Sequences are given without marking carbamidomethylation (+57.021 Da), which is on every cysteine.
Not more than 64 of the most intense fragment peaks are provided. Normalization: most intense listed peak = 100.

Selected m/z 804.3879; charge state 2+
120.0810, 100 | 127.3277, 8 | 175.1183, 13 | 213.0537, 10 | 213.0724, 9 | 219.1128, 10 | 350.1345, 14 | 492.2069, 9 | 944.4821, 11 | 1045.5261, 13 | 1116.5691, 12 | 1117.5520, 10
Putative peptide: SDFAAATDVEQGQLR (0.90)
Mods: none
Matched intensity: 83%
Bond coverage: 5 of 14
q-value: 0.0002
Residues whose order the peaks leave open: S1-F3, D8-L14
What each peak is:
mz,ion
120.0810,immonium F
175.1183,y1
219.1128,int FA
350.1345,b3
492.2069,b5
944.4821,y8
1045.5261,y9
1116.5691,y10

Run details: organism=Microbacterium sp. LEw-1055. Recorded for this sample: strain: Viu22. enzyme=trypsin. The peptides were measured on Q Exactive HF.